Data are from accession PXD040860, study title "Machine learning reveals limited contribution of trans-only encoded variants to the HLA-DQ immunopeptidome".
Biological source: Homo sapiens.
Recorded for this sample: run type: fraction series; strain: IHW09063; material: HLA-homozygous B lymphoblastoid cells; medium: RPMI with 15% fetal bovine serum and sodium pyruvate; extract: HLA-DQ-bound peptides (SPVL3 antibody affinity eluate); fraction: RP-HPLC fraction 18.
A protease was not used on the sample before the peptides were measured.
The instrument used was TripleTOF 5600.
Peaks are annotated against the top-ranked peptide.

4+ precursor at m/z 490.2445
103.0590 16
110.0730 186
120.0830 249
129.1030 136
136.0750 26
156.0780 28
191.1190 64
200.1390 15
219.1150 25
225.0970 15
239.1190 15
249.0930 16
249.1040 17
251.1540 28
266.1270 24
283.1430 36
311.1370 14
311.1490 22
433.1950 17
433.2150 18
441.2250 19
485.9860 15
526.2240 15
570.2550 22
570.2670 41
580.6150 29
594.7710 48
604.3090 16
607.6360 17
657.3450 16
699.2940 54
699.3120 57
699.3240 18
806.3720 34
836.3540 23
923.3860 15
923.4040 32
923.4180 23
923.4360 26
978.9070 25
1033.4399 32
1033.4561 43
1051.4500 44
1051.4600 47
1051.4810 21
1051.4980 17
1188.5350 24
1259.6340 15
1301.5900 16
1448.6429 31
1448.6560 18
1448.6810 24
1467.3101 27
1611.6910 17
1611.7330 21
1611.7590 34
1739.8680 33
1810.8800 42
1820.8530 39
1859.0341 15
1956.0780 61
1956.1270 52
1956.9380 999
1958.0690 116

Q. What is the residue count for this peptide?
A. The peptide has 15 residues.

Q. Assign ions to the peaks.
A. 156.0780 (y1 +H) | 441.2250 (y3 +RE) | 570.2670 (y4 +E) | 699.3120 (y5 +E) | 836.3540 (y6 +H) | 923.4040 (y7 +S) | 1051.4600 (y8 +Q) | 526.2240 (y8++) | 1188.5350 (y9 +H) | 594.7710 (y9++) | 1301.5900 (y10 +L) | 1448.6560 (y11 +F) | 1611.7330 (y12 +Y) | 806.3720 (y12++) | 1739.8680 (y13 +K) | 580.6150 (y13+++) | 1810.8800 (y14 +A) | 604.3090 (y14+++) | 219.1150 (b2 +FA) | 657.3450 (b5 +KYF) | 1259.6340 (b10) | 1033.4399 (y8-H2O) | 191.1190 (a2) | 485.9860 (precursor-NH3++++) | 110.0730 (Imm-H) | 120.0830 (Imm-F) | 136.0750 (Imm-Y)

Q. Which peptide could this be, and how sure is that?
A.
1. FAKYFLHQSHEEREH (99%)

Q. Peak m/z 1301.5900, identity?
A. Identity of m/z 1301.5900: y10 - the last 10 residues (LHQSHEEREH), charge 1+.

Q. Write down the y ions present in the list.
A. y1, y3, y4, y5, y6, y7, y8, y9, y10, y11, y12, y13 and y14.

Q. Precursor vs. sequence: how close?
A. Calculated m/z: 490.2380; error: +13.2 ppm.

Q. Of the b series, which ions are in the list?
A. b2, b5 and b10.